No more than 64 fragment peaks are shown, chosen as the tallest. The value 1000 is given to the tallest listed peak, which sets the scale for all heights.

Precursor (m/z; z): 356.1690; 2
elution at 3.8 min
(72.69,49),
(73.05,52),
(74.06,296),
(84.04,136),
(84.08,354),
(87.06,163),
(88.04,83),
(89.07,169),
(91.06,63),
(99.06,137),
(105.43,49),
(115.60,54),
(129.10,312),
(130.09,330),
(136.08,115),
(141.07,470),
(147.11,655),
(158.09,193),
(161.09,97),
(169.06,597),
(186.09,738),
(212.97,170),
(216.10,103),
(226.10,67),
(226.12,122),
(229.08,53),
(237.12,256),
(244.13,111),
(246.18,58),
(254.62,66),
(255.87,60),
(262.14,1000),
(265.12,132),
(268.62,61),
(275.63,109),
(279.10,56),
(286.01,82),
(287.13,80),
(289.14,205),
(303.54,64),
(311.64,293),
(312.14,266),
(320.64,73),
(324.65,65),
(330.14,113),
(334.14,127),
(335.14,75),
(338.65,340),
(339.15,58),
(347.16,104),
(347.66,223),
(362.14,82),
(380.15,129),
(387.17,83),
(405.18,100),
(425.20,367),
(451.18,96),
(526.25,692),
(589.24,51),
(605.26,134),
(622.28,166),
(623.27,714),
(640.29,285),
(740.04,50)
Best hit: GAGTYDK, likely
Neutral mass: 710.323 Da
Peak identities: 147.11 [y1], 262.14 [y2], 425.20 [y3], 526.25 [y4], 186.09 [b3], 287.13 [b4], 129.10 [y1-H2O], 130.09 [y1-NH3], 244.13 [y2-H2O], 254.62 [y4-H2O^2], 158.09 [a3], 347.16 [precursor-H2O^2], 347.66 [precursor-NH3^2], 362.14 [int(TYD-H2O)], 380.15 [int(TYD)], 74.06 [immonium T], 84.08 [immonium K-NH3], 88.04 [immonium D], 136.08 [immonium Y]

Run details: The origin of the sample is Bos taurus. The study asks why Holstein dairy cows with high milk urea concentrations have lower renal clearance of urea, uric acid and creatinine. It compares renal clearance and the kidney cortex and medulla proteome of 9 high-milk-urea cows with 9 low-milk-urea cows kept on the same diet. Sample conditions: strain: German Holstein; material: kidney cortex and medulla; medium: total mixed ration, 15% crude protein. Proteins were subjected to digestion with trypsin. Source instrument: Q Exactive HF.